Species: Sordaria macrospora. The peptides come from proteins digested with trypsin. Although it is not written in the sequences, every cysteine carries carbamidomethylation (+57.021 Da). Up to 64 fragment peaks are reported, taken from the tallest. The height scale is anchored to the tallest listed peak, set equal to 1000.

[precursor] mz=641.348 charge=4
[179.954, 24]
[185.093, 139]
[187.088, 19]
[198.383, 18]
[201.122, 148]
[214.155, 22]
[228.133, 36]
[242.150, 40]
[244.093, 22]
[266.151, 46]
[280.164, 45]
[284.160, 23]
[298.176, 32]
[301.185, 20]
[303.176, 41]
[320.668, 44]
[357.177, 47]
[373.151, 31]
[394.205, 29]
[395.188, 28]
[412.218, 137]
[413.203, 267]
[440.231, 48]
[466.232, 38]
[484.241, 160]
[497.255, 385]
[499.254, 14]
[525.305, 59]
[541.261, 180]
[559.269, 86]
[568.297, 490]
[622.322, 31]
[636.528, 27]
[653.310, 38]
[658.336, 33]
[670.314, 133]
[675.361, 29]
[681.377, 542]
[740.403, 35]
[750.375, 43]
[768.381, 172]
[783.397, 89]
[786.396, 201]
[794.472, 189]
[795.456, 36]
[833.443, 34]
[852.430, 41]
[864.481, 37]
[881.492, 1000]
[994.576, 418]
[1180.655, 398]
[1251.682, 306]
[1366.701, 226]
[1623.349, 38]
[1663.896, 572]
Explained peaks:
185.093 → int. SP
201.122 → b2+
214.155 → int. QL-CO
228.133 → int. VQ
242.150 → int. QL
266.151 → int. PSV-H2O
280.164 → int. LPS-H2O
284.160 → int. PSV
298.176 → int. LPS
303.176 → y2+
357.177 → b4-H2O+
373.151 → int. DAW
412.218 → int. PSVQ
413.203 → int. PSLD
440.231 → y3+
484.241 → int. PSLDA
497.255 → y4+
541.261 → b6-H2O+
559.269 → b6+
568.297 → y5+
658.336 → b7+
670.314 → int. PSLDAW
681.377 → y6+
740.403 → y13++
768.381 → b8-H2O+
786.396 → b8+
881.492 → y8+
994.576 → y9+
1180.655 → y10+
1251.682 → y11+
1366.701 → y12+
1663.896 → y15+
Suggested sequence: LSSSPSVQLPSLDAWLSLLAGHQR
Chance of being right: 99%
Competing matches: none close
Modified residues: none | Molecular formula: C114H184N32O35 | Theoretical neutral mass: 2561.3602 Da | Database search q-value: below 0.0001 | From protein: Fatty acid synthase subunit beta (SMACR_00840, A0A8S8ZKQ6) | Position in protein: 1146-1169 | Precursor neutral mass: 2561.363 Da | Order not shown by the fragments: L1-S2, S3-S6, P10-S11, S17-L18, Q23-R24